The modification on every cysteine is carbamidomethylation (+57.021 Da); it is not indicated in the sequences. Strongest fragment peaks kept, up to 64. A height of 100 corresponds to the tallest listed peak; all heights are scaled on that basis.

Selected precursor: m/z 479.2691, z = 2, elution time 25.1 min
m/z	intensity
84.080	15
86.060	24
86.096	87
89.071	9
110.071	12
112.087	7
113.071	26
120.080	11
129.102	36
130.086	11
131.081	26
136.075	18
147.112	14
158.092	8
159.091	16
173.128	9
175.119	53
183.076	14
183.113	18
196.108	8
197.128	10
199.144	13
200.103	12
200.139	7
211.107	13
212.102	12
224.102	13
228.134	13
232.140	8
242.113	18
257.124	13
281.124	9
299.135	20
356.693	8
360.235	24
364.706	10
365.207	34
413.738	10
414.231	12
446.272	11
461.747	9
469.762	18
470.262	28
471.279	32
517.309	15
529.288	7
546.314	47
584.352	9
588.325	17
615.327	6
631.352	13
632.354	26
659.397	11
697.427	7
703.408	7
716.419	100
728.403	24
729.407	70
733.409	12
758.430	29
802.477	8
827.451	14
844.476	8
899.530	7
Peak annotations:
y1 175.119
y3 360.235
y4 546.314
y5 659.397
y6 716.419
y7 844.476
b2 242.113
b3 299.135
y1-17 158.092
y4-17 529.288
y7-17 827.451
y7-17^2 414.231
b2-18 224.102
b3-18 281.124
a1 86.060
precursor-18^2 470.262
immonium K-17 84.080
immonium L/I 86.096
immonium R-17 112.087
immonium W 159.091
Putative peptide: (ac)-AQGIWGKR - good
Chemical formula: C43H68N14O11
Theoretical neutral mass: 956.5192 Da
Explained intensity: 43%
Bonds covered: 6 of 7
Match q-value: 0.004
Stretches of unproven order: G6-K7

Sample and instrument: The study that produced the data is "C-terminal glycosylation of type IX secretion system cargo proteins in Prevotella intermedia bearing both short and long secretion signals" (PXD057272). Origin (species): Prevotella intermedia ATCC 25611 = DSM 20706. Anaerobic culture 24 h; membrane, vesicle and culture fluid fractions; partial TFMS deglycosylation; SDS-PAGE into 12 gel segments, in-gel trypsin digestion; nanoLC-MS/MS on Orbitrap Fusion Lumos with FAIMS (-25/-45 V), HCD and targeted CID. Experimental condition: strain: ATCC 25611; medium: brain-heart infusion and tryptic soy broth with hemin, vitamin K and cysteine; time: 24 h growth. Digestion enzyme: trypsin. MS used: Orbitrap Fusion Lumos.